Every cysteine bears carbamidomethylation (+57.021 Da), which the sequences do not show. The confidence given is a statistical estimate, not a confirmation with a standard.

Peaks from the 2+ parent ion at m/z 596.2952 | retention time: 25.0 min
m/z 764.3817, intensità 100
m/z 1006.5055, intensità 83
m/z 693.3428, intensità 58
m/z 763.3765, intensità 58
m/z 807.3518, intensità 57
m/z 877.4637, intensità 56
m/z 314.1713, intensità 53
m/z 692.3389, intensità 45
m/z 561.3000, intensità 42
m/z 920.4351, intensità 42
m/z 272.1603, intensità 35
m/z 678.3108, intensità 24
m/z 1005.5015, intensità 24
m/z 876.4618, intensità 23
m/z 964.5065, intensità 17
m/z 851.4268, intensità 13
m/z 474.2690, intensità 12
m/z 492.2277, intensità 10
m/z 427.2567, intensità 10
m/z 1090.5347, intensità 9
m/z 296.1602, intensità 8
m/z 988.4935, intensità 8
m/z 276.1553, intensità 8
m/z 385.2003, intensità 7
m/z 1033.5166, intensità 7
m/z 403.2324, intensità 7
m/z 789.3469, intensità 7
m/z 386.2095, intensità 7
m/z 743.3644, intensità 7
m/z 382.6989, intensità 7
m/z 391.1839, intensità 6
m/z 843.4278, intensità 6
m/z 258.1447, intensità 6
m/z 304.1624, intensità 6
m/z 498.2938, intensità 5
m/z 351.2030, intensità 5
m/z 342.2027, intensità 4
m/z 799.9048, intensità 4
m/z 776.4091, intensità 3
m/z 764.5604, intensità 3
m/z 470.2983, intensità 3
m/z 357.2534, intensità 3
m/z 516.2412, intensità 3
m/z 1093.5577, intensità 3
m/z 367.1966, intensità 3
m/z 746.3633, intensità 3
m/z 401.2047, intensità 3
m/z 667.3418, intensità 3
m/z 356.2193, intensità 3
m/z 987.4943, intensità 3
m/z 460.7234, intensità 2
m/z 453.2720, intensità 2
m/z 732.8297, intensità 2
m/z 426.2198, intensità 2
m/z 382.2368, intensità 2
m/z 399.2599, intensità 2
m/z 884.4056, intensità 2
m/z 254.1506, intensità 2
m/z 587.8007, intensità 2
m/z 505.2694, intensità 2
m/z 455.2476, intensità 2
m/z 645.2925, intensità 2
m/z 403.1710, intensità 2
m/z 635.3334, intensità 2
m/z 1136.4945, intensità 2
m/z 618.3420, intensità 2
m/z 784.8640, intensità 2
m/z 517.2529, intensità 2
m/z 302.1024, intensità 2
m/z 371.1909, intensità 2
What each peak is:
ion	m/z
y2	276.16
y3	391.18
y4	492.23
y5	678.31
y6	807.35
y7	920.44
y7++	460.72
y8	1033.52
y9	1090.53
b3	272.16
y2-H2O	258.14
y6-H2O	789.35
b3-H2O	254.15
int LIE	356.22
Candidates: {"TGLIEWTDEK": "90%"}
PTMs: none
Chemical formula: C53H82N12O19
Precursor error: -5.1 ppm
Share of listed intensity explained: 23%
Protein's organism: Myxococcus xanthus
Neutral mass: 1190.576 Da
Residues whose order the peaks leave open: E9-K10
Probable second peptide in the scan: AIELAMSAVER, 2+, precursor 595.32. Ions: y2 304.16, b3 314.17, y3 403.23, b4 427.26, y4 474.27, b5 498.29, y5 561.30, y6 692.34, y7 763.38, y8 876.46, y9 1005.50

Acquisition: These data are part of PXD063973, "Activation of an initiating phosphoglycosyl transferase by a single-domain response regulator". Source organism: Myxococcus xanthus DK 1622. Experimental condition: strain: DK1622 background; material: cells. The proteins were cleaved with trypsin. Spectra were recorded on Orbitrap Exploris 480 using HCD fragmentation.